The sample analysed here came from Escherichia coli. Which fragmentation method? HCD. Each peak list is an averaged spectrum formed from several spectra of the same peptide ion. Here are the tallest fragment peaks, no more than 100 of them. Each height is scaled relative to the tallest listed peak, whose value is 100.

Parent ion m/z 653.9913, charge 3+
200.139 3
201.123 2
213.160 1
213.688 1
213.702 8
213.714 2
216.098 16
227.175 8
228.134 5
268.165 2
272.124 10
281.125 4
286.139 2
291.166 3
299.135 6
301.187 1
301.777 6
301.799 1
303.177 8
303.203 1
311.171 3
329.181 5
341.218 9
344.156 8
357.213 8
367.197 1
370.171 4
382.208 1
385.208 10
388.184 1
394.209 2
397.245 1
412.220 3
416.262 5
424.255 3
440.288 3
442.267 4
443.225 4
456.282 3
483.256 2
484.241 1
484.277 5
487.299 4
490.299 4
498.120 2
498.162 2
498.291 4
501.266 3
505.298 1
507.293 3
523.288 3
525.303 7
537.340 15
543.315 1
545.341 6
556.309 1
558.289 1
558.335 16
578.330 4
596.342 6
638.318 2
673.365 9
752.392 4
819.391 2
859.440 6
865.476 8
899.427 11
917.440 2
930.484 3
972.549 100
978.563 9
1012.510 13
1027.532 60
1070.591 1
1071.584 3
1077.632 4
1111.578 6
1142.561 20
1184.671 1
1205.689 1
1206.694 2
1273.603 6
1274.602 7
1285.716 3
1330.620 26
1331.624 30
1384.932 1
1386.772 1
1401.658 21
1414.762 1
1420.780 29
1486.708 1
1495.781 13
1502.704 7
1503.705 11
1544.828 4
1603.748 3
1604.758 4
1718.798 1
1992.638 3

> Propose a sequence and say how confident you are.
LLNTTAGM(ox)DPAWDAAIQR
Conf.: near certain, 99%

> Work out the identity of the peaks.
227.175: b2 | 303.177: y2 | 311.171: int. LNT-H2O | 329.181: int. LNT | 341.218: b3 | 388.184: int. NTTA | 416.262: y3 | 424.255: b4-H2O | 442.267: b4 | 487.299: y4 | 525.303: b5-H2O | 543.315: b5 | 558.335: y5 | 596.342: b6-H2O | 673.365: y6 | 859.440: y7 | 930.484: y8 | 1027.532: y9 | 1142.561: y10

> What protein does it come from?
Peptidyl-lysine N-acetyltransferase PatZ (patZ, P76594), residues 244 to 261.

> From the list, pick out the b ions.
b2, b3, b4 and b5.

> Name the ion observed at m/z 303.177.
m/z 303.177: y2, the last 2 residues (QR), charge 1+.

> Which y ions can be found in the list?
y2, y3, y4, y5, y6, y7, y8, y9 and y10.